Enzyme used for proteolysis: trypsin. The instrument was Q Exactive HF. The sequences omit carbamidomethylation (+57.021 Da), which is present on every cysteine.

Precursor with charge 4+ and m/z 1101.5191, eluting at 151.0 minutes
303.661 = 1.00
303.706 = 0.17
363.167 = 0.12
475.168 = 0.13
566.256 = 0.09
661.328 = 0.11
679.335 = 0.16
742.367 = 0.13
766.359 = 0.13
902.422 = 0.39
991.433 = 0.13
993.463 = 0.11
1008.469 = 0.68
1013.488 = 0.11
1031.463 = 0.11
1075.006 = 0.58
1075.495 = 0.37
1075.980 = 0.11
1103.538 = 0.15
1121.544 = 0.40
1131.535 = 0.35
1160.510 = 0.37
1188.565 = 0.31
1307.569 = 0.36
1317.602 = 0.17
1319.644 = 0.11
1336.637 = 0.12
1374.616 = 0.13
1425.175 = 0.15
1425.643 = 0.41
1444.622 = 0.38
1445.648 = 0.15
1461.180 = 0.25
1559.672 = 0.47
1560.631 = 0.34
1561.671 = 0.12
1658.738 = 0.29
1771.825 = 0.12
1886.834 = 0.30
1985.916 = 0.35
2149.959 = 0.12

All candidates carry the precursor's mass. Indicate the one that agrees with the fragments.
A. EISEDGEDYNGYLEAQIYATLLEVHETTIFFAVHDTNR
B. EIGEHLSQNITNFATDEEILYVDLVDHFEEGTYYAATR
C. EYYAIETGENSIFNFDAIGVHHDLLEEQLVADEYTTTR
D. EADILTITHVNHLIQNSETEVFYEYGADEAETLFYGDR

Answer B: EIGEHLSQNITNFATDEEILYVDLVDHFEEGTYYAATR.

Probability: 0.99
Annotation:
1008.47 b9
1075.01 y18++
1559.67 y13
1121.54 b10
902.42 y8
1444.62 y12
1160.51 y10
1307.57 y11
1131.54 y19++
1985.92 y17
1886.83 y16
1658.74 y14
679.34 b6
1425.18 y24++
1103.54 b10-H2O
1374.62 y23++
742.37 b13++
766.36 b7
991.43 b9-NH3
1771.83 y15
1336.64 b12
363.17 internal-TNF
993.46 y17++
1319.64 b12-NH3
661.33 b6-H2O
1013.49 y9-H2O
1031.46 y9
566.26 b5